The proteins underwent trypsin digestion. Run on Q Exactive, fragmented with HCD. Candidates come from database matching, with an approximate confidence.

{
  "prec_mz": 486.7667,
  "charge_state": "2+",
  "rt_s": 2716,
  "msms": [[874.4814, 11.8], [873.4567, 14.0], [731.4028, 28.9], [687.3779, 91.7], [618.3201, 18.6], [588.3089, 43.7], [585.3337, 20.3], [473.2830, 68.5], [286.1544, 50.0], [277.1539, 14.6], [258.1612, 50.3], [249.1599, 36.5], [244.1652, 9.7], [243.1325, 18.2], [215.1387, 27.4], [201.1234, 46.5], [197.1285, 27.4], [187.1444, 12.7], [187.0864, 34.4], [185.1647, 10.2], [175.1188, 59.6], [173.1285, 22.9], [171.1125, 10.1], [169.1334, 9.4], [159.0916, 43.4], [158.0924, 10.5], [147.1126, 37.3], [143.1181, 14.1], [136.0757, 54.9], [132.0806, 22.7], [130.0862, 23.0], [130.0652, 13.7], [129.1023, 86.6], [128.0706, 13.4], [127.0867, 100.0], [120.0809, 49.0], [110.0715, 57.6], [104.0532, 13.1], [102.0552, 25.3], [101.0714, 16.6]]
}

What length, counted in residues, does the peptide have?
8 residues in total.

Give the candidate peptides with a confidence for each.
VWVDGIQR
Estimated confidence: very high
Other contenders: none found

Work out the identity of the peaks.
101.0714 is Imm-Q; 158.0924 is y1-NH3; 159.0916 is Imm-W; 175.1188 is y1; 258.1612 is a2; 286.1544 is b2; 473.2830 is y4; 588.3089 is y5; 687.3779 is y6; 873.4567 is y7

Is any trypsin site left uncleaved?
It has none.